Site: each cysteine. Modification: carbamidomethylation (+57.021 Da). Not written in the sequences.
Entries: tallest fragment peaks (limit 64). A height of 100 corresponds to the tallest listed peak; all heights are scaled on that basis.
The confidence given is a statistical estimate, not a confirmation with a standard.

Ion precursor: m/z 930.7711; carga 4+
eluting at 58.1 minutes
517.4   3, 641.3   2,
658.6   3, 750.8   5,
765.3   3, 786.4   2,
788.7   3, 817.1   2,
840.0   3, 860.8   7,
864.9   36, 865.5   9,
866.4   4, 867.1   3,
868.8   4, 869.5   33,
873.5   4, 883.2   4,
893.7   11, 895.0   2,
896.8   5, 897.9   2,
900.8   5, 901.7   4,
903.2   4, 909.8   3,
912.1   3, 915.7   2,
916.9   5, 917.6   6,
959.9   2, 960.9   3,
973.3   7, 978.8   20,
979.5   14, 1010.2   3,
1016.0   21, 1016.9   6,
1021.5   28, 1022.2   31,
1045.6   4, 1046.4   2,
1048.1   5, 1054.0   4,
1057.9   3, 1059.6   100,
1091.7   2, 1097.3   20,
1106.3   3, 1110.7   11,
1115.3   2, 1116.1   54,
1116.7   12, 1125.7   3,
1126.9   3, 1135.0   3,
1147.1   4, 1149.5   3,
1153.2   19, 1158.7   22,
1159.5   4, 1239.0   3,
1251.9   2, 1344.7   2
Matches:
  FVQGLLQNAAANAEAK[Label:2H(4)]GLDATK[Label:2H(4)]LYVSHIQVNQAPK[Label:2H(4)] [near certain]
Modified residues: a SILAC label on K16, a SILAC label on K22 and a SILAC label on K35 | Mass error: +0.1 ppm | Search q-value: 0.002 | Neutral mass: 3719.055 Da
Annotated peaks:
786.4	b7
893.7	y25+++
1045.6	y19++
1059.6	y30+++
1097.3	y31+++
1110.7	b22++
1116.1	y32+++
1125.7	y10
1126.9	y10 isotope
1147.1	y21++

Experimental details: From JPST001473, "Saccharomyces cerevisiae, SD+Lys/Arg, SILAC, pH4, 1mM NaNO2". The sample is from Saccharomyces cerevisiae. Recorded for this sample: material: whole cells; medium: SD medium pH 4.0 with arginine and lysine; time: 1 h; extract: SDS-PAGE gel slice, trypsin digest; silac mix: light untreated control and heavy 1 mM NaNO2. The enzyme used for digestion was trypsin. Fragmentation by CID; spectra measured on LTQ Orbitrap. Fragment m/z values are accurate only to about 0.5.